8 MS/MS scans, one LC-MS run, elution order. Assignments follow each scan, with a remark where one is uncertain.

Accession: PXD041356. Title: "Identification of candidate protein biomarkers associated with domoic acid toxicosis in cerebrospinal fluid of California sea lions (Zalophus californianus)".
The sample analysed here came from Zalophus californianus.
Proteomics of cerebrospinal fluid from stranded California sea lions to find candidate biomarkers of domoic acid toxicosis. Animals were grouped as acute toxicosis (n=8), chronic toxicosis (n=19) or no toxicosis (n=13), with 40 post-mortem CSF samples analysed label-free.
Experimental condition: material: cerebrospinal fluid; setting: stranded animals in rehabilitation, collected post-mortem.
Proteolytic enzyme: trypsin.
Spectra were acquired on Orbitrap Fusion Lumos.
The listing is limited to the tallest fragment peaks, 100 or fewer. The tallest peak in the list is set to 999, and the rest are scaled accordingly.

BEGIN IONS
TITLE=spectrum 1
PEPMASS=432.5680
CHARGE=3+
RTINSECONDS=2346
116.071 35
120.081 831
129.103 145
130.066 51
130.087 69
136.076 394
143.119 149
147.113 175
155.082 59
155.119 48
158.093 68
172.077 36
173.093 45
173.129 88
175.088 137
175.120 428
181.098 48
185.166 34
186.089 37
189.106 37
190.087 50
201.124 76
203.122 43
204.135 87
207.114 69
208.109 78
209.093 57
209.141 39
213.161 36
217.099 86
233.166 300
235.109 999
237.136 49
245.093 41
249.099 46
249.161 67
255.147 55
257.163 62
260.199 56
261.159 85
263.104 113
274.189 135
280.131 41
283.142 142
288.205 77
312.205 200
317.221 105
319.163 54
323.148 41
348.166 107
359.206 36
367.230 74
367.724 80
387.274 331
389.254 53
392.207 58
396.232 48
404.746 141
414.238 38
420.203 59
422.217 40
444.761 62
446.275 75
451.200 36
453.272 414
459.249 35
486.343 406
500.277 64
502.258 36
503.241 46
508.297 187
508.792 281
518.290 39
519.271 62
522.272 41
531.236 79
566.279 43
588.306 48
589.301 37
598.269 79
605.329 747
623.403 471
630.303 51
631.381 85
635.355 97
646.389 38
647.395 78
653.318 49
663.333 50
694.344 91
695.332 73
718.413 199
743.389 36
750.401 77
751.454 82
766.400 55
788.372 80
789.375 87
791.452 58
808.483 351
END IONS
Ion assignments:
175.120 → y1
274.189 → y2
387.274 → y3
486.343 → y4
623.403 → y5
312.205 → y5²⁺
808.483 → y7
404.746 → y7²⁺
453.272 → y8²⁺
263.104 → b2
158.093 → y1-NH3
257.163 → y2-NH3
367.724 → y6-NH3²⁺
791.452 → y7-NH3
396.232 → y7-NH3²⁺
444.761 → y8-NH3²⁺
508.792 → y9-NH3²⁺
245.093 → b2-H2O
503.241 → b9-NH3²⁺
235.109 → a2
155.082 → int. PG
185.166 → int. VI-CO
186.089 → int. GQ
209.141 → int. HV-CO
213.161 → int. VI
237.136 → int. HV
283.142 → int. QPG
323.148 → int. GQH
420.203 → int. PGQH
422.217 → int. GQHV
519.271 → int. PGQHV
120.081 → imm(F)
Assignment: DFQPGQHVIVR
Match confidence: very strong
Modifications: none | Calculated mass: 1294.6782 Da | From protein: Vesicle-fusing ATPase (NSF, A0A6J2FLY2)

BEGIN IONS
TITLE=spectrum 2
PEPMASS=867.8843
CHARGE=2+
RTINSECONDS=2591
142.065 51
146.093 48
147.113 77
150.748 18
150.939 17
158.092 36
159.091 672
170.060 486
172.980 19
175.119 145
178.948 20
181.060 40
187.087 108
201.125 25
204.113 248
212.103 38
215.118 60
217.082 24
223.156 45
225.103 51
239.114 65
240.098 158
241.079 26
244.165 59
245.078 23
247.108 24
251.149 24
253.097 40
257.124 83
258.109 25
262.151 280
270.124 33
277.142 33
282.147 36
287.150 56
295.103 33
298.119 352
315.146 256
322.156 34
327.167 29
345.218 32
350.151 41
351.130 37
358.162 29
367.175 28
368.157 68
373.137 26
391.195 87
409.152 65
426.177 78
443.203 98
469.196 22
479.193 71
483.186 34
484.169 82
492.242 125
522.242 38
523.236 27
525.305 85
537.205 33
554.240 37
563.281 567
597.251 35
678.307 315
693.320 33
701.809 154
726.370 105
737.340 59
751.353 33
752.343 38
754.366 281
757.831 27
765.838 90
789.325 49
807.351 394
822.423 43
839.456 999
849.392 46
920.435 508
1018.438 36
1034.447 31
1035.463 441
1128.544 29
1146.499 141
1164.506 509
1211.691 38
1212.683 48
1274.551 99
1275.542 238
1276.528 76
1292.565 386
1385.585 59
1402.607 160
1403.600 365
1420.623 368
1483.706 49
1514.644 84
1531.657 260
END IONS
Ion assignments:
175.119 → y1
262.151 → y2
391.195 → y3
492.242 → y4
563.281 → y5
678.307 → y6
807.351 → y7
920.435 → y8
1035.463 → y9
1164.506 → y10
1292.565 → y11
1420.623 → y12
315.146 → b2
443.203 → b3
158.092 → y1-NH3
1018.438 → y9-NH3
1146.499 → y10-H2O
1274.551 → y11-H2O
1275.542 → y11-NH3
1402.607 → y12-H2O
1403.600 → y12-NH3
701.809 → y12-H2O²⁺
1531.657 → y13-NH3
765.838 → y13-H2O²⁺
298.119 → b2-NH3
426.177 → b3-NH3
554.240 → b4-NH3
287.150 → a2
217.082 → int. ES
240.098 → int. QE-H2O
245.078 → int. ED
257.124 → int. QQ
258.109 → int. QE
358.162 → int. EDL
373.137 → int. QED
159.091 → imm(W)
Assignment: WQQQEDLEDATESR
Match confidence: very strong
Modifications: none | Calculated mass: 1733.7493 Da | From protein: Secretogranin-1 (CHGB, A0A6J2FIW5)

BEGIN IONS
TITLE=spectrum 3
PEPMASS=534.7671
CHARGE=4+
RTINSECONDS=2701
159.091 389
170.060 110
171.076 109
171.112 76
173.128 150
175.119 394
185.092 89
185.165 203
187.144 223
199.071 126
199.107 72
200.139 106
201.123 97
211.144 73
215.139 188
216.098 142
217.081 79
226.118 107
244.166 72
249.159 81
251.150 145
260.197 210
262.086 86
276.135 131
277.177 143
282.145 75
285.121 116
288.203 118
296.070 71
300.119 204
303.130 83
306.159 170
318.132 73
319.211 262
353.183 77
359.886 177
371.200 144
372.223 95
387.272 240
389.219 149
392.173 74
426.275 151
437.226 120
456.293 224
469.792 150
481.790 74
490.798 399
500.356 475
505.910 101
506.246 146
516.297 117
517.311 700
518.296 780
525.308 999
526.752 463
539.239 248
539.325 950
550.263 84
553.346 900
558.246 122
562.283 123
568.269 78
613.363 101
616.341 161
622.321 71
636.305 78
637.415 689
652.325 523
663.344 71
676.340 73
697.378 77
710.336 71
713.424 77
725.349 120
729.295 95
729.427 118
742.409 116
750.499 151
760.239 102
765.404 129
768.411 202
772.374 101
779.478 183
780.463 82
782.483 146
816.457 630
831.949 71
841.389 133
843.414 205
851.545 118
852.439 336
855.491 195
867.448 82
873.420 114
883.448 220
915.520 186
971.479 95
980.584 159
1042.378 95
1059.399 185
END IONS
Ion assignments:
175.119 → y1
456.293 → y4
553.346 → y5
277.177 → y5²⁺
782.483 → y7
980.584 → y9
490.798 → y9²⁺
539.325 → y10²⁺
359.886 → y10³⁺
437.226 → b3
1059.399 → b8
481.790 → y9-H2O²⁺
159.091 → imm(W)
Assignment: WLHC[Carbamidomethyl]MTDDPPTTKPPIAR
Match confidence: strong
Modifications: carbamidomethylation on C4 | Calculated mass: 2135.0292 Da | From protein: NADH dehydrogenase [ubiquinone] 1 alpha subcomplex subunit 12 (NDUFA12, A0A6J2CZP3)
Likely also present: TLIEAGLPQK [z=2] - b2 215.139, y3 372.223, y6 613.363, y7 742.409, y8 855.491

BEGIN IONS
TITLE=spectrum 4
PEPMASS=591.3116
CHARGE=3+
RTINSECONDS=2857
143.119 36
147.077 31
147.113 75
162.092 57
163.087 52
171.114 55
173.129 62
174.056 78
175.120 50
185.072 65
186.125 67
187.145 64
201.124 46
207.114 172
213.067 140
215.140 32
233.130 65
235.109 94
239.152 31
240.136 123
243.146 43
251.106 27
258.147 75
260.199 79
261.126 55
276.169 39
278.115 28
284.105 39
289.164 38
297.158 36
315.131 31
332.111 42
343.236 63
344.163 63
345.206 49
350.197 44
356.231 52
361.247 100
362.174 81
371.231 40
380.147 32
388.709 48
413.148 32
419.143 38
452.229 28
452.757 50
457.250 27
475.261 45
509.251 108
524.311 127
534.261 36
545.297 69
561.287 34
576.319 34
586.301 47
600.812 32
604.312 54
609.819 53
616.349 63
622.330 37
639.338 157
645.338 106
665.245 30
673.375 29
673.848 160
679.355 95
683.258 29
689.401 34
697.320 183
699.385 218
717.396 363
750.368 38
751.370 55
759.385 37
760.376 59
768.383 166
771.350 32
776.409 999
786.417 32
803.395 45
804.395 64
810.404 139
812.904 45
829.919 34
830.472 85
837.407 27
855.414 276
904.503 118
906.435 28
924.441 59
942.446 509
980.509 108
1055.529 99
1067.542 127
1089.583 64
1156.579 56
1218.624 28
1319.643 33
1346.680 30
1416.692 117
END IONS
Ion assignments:
147.113 → y1
260.199 → y2
361.247 → y3
524.311 → y4
639.338 → y5
768.383 → y6
855.414 → y7
942.446 → y8
1055.529 → y9
1156.579 → y10
1319.643 → y11
1416.692 → y12
829.919 → y15²⁺
171.114 → b2
356.231 → b4
616.349 → b6
717.396 → b7
343.236 → y3-H2O
750.368 → y6-H2O
837.407 → y7-H2O
924.441 → y8-H2O
699.385 → b7-H2O
350.197 → b7-H2O²⁺
143.119 → a2
689.401 → a7
243.146 → int. GGK
332.111 → int. SED
344.163 → int. PYT-H2O
362.174 → int. PYT
380.147 → int. DYT
419.143 → int. SSED
475.261 → int. PYTL
Assignment: LGGKPYTLSSEDYTLK
Match confidence: very strong
Modifications: none | Calculated mass: 1770.9040 Da | From protein: Cathepsin D (CTSD, A0A6J2BXP3)
Likely also present: ISGLIYEETR [z=2] - y1 175.120, b2 201.124, b3 258.147, y2 276.169, b4 371.231, y5 697.320, y6 810.404, y8 980.509, y9 1067.542

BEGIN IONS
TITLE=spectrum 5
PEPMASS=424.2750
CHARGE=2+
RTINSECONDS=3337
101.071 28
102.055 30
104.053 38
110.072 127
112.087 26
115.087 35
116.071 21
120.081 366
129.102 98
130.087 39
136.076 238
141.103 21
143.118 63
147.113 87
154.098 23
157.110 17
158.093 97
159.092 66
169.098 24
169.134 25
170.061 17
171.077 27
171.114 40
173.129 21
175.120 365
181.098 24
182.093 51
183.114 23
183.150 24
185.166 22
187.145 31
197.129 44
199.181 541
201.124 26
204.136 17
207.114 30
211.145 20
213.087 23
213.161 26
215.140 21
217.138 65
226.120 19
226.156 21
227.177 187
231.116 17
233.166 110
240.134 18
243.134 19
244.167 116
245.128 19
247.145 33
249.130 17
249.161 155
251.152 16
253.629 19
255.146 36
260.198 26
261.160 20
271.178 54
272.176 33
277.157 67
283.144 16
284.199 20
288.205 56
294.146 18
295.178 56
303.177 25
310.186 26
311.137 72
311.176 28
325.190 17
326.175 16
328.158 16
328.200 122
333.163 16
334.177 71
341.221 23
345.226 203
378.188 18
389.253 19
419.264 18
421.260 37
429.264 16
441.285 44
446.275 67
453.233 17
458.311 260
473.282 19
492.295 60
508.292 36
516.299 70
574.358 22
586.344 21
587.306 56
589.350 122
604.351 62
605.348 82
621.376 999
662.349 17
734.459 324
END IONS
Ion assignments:
175.120 → y1
288.205 → y2
345.226 → y3
458.311 → y4
621.376 → y5
734.459 → y6
227.177 → b2
157.110 → y1-H2O
158.093 → y1-NH3
271.178 → y2-NH3
328.200 → y3-NH3
441.285 → y4-NH3
604.351 → y5-NH3
199.181 → a2
143.118 → int. IG-CO
171.114 → int. IG
249.161 → int. LY-CO
277.157 → int. LY
284.199 → int. IGL
334.177 → int. YIG
112.087 → imm(R-NH3)
136.076 → imm(Y)
Assignment: ILYIGLR
Match confidence: moderate
Next best: LLYLGIR (very weak)

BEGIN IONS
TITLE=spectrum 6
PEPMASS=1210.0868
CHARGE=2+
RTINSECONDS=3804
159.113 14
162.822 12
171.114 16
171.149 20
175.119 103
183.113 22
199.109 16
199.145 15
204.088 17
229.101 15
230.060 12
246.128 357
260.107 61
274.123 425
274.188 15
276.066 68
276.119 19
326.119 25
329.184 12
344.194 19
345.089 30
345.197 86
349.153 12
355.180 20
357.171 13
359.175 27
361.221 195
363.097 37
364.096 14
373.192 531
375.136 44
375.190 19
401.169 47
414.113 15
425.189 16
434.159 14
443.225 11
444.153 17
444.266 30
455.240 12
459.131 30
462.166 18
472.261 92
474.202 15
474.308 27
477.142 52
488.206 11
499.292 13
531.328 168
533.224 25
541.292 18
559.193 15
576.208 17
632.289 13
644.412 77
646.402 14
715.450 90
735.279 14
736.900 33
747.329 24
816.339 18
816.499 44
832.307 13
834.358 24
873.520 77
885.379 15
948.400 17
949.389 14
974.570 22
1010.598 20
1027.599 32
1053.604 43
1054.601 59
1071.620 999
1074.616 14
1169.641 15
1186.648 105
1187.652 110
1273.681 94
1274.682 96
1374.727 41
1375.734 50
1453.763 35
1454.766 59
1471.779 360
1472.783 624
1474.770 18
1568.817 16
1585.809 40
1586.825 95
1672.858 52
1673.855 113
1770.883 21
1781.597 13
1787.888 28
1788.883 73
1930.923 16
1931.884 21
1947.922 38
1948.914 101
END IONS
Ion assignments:
175.119 → y1
274.188 → y2
361.221 → y3
474.308 → y4
531.328 → y5
644.412 → y6
715.450 → y7
816.499 → y8
873.520 → y9
974.570 → y10
1071.620 → y11
1186.648 → y12
1273.681 → y13
1374.727 → y14
1471.779 → y15
1672.858 → y17
1787.888 → y18
1947.922 → y19
274.123 → b2
373.192 → b3
472.261 → b4
632.289 → b5
834.358 → b7
948.400 → b8
344.194 → y3-NH3
1053.604 → y11-H2O
1054.601 → y11-NH3
1453.763 → y15-H2O
1454.766 → y15-NH3
355.180 → b3-H2O
816.339 → b7-H2O
246.128 → a2
345.197 → a3
444.266 → a4
171.114 → int. LG
171.149 → int. VV-CO
199.109 → int. PT
199.145 → int. VV
260.107 → int. VC[Carbamidomethyl]
276.066 → int. C[Carbamidomethyl]D
345.089 → int. C[Carbamidomethyl]DS-H2O
359.175 → int. VVC[Carbamidomethyl]
363.097 → int. C[Carbamidomethyl]DS
375.136 → int. VC[Carbamidomethyl]D
401.169 → int. PTSD
462.166 → int. VC[Carbamidomethyl]DS
474.202 → int. VVC[Carbamidomethyl]D
477.142 → int. C[Carbamidomethyl]DSN
1187.652 → y12 isotope
1274.682 → y13 isotope
1375.734 → y14 isotope
1472.783 → y15 isotope
Assignment: C[Carbamidomethyl]LVVC[Carbamidomethyl]DSNPTSDPTGTALGISVR
Match confidence: very strong
Modifications: carbamidomethylation on C1 and carbamidomethylation on C5 | Calculated mass: 2418.1519 Da | From protein: Cerebellin-1 (CBLN1, A0A6J2F6Y8)

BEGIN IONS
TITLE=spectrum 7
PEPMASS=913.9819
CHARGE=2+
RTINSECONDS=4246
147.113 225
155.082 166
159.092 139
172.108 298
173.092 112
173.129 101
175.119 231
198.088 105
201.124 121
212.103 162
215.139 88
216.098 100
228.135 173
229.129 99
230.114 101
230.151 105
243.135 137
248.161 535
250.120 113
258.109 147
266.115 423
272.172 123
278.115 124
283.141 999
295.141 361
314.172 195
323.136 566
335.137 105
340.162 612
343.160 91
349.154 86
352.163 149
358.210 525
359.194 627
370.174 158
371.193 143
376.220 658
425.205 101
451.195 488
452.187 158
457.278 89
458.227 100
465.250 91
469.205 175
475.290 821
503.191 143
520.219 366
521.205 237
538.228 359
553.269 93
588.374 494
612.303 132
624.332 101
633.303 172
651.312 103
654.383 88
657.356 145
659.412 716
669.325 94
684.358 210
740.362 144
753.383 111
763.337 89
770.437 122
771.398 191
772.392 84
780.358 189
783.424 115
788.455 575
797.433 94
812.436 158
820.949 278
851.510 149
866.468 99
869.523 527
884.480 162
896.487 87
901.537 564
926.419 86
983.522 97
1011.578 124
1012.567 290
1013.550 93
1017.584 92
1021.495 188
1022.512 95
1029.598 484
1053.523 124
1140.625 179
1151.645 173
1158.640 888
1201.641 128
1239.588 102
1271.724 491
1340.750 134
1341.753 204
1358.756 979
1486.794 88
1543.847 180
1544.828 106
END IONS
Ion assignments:
147.113 → y1
248.161 → y2
376.220 → y3
475.290 → y4
588.374 → y5
659.412 → y6
788.455 → y7
901.537 → y8
1029.598 → y9
1158.640 → y10
1271.724 → y11
1358.756 → y12
1543.847 → y14
820.949 → y15²⁺
469.205 → b5
669.325 → b7
926.419 → b9
1239.588 → b12
230.151 → y2-H2O
358.210 → y3-H2O
359.194 → y3-NH3
457.278 → y4-H2O
770.437 → y7-H2O
1011.578 → y9-H2O
1012.567 → y9-NH3
1140.625 → y10-H2O
1340.750 → y12-H2O
812.436 → y15-NH3²⁺
266.115 → b3-H2O
323.136 → b4-H2O
451.195 → b5-H2O
538.228 → b6-H2O
651.312 → b7-H2O
780.358 → b8-H2O
1021.495 → b10-H2O
155.082 → int. GP
173.129 → int. SL-CO
198.088 → int. QS-H2O
201.124 → int. SL
212.103 → int. GPG
215.139 → int. LE-CO
216.098 → int. QS
228.135 → int. VQ
230.114 → int. QT
243.135 → int. LE
258.109 → int. EQ
283.141 → int. PGQ
314.172 → int. LEA
340.162 → int. GPGQ
370.174 → int. PGQS
371.193 → int. LEQ
458.227 → int. QSLE
612.303 → int. PGQSLE
1341.753 → y12-H2O isotope
Assignment: EGPGQSLEQLEALVQTK
Match confidence: very strong
Modifications: none | Calculated mass: 1825.9422 Da | From protein: Homer protein homolog 3 (HOMER3, A0A6J2CH31)

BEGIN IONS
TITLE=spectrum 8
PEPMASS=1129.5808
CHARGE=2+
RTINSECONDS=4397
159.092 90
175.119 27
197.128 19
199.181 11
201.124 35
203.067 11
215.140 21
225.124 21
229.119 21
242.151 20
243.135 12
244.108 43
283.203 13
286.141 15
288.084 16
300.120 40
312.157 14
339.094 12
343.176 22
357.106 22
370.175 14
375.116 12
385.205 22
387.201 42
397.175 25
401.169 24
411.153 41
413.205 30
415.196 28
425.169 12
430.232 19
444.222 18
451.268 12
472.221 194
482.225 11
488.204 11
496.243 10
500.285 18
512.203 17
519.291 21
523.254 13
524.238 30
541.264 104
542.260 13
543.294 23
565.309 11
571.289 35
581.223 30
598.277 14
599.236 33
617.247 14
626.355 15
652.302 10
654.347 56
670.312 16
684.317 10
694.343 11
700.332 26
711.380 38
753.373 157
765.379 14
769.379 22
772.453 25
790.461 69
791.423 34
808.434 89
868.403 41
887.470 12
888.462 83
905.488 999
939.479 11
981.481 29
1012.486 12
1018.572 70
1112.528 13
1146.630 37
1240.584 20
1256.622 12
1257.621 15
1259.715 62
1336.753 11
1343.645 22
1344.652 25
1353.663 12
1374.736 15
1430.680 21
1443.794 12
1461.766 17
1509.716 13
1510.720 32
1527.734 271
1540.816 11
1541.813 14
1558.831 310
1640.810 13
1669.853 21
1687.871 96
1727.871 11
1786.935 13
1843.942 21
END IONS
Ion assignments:
387.201 → y3
500.285 → y4
711.380 → y6
808.434 → y7
905.488 → y8
1018.572 → y9
1146.630 → y10
1259.715 → y11
1374.736 → y12
1461.766 → y13
1558.831 → y14
1687.871 → y15
1786.935 → y16
1843.942 → y17
229.119 → b2
415.196 → b3
472.221 → b4
571.289 → b5
700.332 → b6
1112.528 → b10
1240.584 → b11
1353.663 → b12
370.175 → y3-NH3
887.470 → y8-H2O
888.462 → y8-NH3
565.309 → y10-NH3²⁺
1540.816 → y14-H2O
1541.813 → y14-NH3
1669.853 → y15-H2O
201.124 → a2
444.222 → a4
543.294 → a5
203.067 → int. SD
242.151 → int. LQ
244.108 → int. WG
286.141 → int. GVE
300.120 → int. PSD
343.176 → int. WGV
413.205 → int. VEPS
519.291 → int. PPPNL
541.264 → int. PSDLQ
654.347 → int. PSDLQI
159.092 → imm(W)
Assignment: DIWGVEPSDLQIPPPNLPRD
Match confidence: very strong
Modifications: none | Calculated mass: 2257.1379 Da | From protein: Alpha-1,4 glucan phosphorylase (PYGB, A0A6J2FCW8)